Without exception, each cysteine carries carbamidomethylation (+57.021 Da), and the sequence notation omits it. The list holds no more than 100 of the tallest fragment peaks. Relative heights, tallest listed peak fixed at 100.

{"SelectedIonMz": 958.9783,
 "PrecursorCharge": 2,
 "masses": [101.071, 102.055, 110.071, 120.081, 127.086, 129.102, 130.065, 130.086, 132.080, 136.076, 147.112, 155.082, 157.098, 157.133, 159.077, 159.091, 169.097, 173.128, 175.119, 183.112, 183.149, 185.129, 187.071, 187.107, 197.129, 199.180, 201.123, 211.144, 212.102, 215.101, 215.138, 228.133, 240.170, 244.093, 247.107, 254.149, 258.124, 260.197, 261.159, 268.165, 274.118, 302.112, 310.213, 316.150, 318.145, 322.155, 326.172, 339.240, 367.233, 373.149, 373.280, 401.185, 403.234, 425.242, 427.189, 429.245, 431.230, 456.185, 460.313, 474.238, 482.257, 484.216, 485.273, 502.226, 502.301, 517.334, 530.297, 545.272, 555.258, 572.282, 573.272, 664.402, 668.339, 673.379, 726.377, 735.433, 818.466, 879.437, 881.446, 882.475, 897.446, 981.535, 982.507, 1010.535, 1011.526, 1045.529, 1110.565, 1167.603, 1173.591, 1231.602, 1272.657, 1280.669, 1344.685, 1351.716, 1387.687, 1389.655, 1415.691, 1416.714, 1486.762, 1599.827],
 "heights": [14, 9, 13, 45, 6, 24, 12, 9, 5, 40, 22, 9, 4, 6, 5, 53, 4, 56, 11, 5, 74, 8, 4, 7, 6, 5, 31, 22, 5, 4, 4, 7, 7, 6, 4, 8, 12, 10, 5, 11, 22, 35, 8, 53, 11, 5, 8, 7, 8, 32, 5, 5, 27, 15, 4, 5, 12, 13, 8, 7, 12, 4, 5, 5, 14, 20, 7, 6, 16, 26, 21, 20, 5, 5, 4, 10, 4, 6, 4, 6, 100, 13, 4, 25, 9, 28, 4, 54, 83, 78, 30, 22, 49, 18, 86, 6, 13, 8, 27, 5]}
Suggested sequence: TVDWALGEYM(ox)AFGSLLK [confident, 99%]
Mods: oxidation on M10
Formula: C89H133N19O26S
Theoretical neutral mass: 1915.9390 Da
Mass error: +1.6 ppm
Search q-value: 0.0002
From protein: 2-oxoglutarate dehydrogenase complex component E1 (ogdha, A0A8M2BJT5)
Location: 682-698
Taxon: Danio rerio
Assigned peaks: 102.055 -> imm E, 120.081 -> imm F, 129.102 -> y1-H2O, 130.086 -> y1-NH3, 136.076 -> imm Y, 147.112 -> y1, 159.091 -> imm W, 173.128 -> a2, 183.112 -> b2-H2O, 201.123 -> b2, 260.197 -> y2, 316.150 -> b3, 373.149 -> DWA internal, 373.280 -> y3, 460.313 -> y4, 484.216 -> b4-H2O, 502.226 -> b4, 517.334 -> y5, 545.272 -> a5, 555.258 -> b5-H2O, 573.272 -> b5, 664.402 -> y6, 668.339 -> b6-H2O, 735.433 -> y7, 882.475 -> y8, 981.535 -> y9-CH4SO, 1045.529 -> y9, 1167.603 -> y11-CH4SO, 1231.602 -> y11, 1344.685 -> y12, 1351.716 -> y13-CH4SO

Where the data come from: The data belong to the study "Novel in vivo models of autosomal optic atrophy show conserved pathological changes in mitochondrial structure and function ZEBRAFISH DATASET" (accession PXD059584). Species sampled: Danio rerio. Sample details: material: larval heads. Digestion protease: trypsin. Acquired on Q Exactive. These are deconvoluted peaks, so an ion of higher charge, the precursor included, can appear at its 1+ m/z.